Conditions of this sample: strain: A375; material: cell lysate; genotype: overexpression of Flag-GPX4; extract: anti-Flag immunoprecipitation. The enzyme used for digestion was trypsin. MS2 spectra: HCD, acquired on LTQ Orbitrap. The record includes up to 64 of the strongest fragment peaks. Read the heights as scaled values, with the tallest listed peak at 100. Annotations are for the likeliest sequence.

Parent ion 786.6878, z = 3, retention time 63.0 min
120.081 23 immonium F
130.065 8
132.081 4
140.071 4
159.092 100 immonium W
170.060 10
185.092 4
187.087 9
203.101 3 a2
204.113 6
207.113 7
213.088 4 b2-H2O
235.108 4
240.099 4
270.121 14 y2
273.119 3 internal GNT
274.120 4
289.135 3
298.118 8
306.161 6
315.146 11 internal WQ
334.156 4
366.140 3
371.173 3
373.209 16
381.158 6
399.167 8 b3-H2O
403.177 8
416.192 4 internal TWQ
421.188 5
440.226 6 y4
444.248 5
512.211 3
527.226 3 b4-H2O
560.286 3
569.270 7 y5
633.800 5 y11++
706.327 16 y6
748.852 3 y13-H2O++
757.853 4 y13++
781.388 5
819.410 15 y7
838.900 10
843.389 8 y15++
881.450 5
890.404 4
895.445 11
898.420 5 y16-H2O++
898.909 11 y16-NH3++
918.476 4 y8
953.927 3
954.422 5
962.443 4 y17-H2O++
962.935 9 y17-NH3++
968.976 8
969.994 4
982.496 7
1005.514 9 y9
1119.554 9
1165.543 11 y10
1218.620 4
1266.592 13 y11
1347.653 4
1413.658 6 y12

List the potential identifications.
ETWQQGNTFTC[Carbamidomethyl]SVLHEGLHN, probable

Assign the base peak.
The peak at m/z 159.092 is assigned to immonium W, which represents the immonium ion of tryptophan.

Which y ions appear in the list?
y2, y4, y5, y6, y7, y8, y9, y10, y11, y12, y13 and y15.